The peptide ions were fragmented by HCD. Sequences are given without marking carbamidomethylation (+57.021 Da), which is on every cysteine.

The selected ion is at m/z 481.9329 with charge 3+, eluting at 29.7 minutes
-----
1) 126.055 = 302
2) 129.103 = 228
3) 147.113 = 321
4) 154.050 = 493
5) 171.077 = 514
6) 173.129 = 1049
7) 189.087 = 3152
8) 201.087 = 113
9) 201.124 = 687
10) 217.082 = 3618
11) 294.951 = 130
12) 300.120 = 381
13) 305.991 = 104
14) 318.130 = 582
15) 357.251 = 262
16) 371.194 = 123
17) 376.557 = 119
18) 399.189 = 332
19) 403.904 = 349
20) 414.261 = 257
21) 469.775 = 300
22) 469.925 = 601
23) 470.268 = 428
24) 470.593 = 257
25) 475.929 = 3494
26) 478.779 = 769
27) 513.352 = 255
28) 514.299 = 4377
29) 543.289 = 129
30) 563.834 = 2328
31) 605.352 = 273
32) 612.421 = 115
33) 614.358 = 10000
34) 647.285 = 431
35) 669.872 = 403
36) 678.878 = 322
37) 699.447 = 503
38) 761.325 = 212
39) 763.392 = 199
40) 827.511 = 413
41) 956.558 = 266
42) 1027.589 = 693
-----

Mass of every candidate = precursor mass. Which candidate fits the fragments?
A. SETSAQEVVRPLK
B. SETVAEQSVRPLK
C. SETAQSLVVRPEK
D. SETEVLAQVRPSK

Candidate B. The matched b and y ions number 9 for A, 16 for B, 6 for C and 6 for D.

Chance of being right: 0.99
Identified fragments: y11++ at 614.358 | y9++ at 514.299 | b2 at 217.082 | precursor-H2O+++ at 475.929 | a2 at 189.087 | y10++ at 563.834 | internal-TV-CO at 173.129 | y8++ at 478.779 | y9 at 1027.589 | internal-TV at 201.124 | b3 at 318.130 | y6 at 699.447 | y8-NH3++ at 470.268 | y7 at 827.511 | y12-H2O++ at 669.872 | b3-H2O at 300.120 | b4-H2O at 399.189 | y12++ at 678.878 | y1 at 147.113 | y8-H2O++ at 469.775 | y11-H2O++ at 605.352 | y8 at 956.558 | y3 at 357.251 | y7++ at 414.261 | y4 at 513.352 | y1-H2O at 129.103 | y5 at 612.421 | internal-AE at 201.087